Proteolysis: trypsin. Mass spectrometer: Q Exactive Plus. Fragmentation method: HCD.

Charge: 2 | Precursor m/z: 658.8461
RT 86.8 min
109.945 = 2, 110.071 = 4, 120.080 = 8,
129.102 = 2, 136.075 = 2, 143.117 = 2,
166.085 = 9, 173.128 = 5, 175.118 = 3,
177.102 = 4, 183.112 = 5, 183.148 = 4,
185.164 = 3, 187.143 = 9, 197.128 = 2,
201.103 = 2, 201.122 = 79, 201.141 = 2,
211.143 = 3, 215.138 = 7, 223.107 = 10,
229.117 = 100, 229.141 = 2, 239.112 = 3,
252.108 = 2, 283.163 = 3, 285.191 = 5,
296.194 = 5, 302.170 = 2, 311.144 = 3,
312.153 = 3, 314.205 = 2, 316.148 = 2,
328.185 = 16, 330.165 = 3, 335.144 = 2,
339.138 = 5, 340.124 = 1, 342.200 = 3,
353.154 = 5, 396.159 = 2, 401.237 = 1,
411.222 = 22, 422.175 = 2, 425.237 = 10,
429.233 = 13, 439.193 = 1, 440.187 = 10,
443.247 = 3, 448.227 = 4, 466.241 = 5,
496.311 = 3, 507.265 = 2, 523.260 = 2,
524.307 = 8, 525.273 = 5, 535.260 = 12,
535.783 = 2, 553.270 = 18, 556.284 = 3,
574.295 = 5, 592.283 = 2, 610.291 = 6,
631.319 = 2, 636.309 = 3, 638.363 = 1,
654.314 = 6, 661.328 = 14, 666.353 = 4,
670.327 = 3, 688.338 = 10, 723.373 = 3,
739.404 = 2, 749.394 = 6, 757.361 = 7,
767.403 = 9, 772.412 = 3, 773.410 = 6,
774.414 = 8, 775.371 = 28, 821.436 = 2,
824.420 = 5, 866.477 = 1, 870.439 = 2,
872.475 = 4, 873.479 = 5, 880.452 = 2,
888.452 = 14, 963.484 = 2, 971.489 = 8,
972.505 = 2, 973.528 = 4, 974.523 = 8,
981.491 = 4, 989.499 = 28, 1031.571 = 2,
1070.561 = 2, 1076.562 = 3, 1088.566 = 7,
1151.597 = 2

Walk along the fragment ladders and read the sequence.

The precursor sits at m/z 658.8461 with charge 2+, so the neutral mass is 1315.678 Da.

y series | from C-terminus | start H2O + H+ (19.018):
y1 166.085: +147.067 = F
y2 223.107: +57.022 = G
y 574.295: +351.188 = an unread stretch
y 631.319: +57.024 = G
y 688.338: +57.019 = G
y 775.371: +87.033 = S
y 888.452: +113.081 = L/I
y 989.499: +101.047 = T
y 1088.566: +99.067 = V
What remains between the final y ion and the whole peptide (MH+)? 228.12 = a gap that may be D + L/I, or E + V (this step gives no order)

b series | from N-terminus | start H+ (1.007):
b2 229.117: +228.110 = a gap that may be D + L/I, or E + V, or M + P (this step gives no order)
b3 328.185: +99.068 = V
b4 429.233: +101.048 = T
b 880.452: +451.219 = an unread stretch
b 981.491: +101.039 = T
b 1151.597: +170.106 = a gap that may be A + V, or G + L/I (this step gives no order)
Interval from the last b ion to the full peptide (MH+ less H2O): 147.08 = F

The complement of y 574.295 lies 137.05 from b 880.452: H
The complement of y 223.107 lies 113.09 from b 981.491: L/I

What the steps support is <gap 228.110>VTLSGGHTLGF; they leave the rest open. Mass does not tell L from I, so L stands for either.

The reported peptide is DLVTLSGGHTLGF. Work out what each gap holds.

228.110: DL, 228.111 by calculation
Peptide mass: 1315.677 Da (calculated).

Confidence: 0.99
What each peak is: imm(H) at 110.07 | imm(F) at 120.08 | y1 at 166.09 | int(TL-CO) at 187.14 | int(TL-H2O) at 197.13 | a2 at 201.12 | int(TL) at 215.14 | y2 at 223.11 | b2 at 229.12 | int(HT) at 239.11 | int(GGH) at 252.11 | int(LVT-H2O) at 296.19 | int(TLS) at 302.17 | int(LVT) at 314.21 | b3 at 328.19 | int(SGGH) at 339.14 | int(GGHT) at 353.15 | a4 at 401.24 | b4-H2O at 411.22 | b4 at 429.23 | b5-H2O at 524.31 | y11-H2O 2+ at 535.78 | y5-H2O at 556.28 | y5 at 574.30 | y6 at 631.32 | y7-H2O at 670.33 | y7 at 688.34 | y8-H2O at 757.36 | y8 at 775.37 | y9-H2O at 870.44 | b9 at 880.45 | y9 at 888.45 | b10-H2O at 963.48 | y10-H2O at 971.49 | b10 at 981.49 | y10 at 989.50 | y11-H2O at 1070.56 | b11-H2O at 1076.56 | y11 at 1088.57 | b12 at 1151.60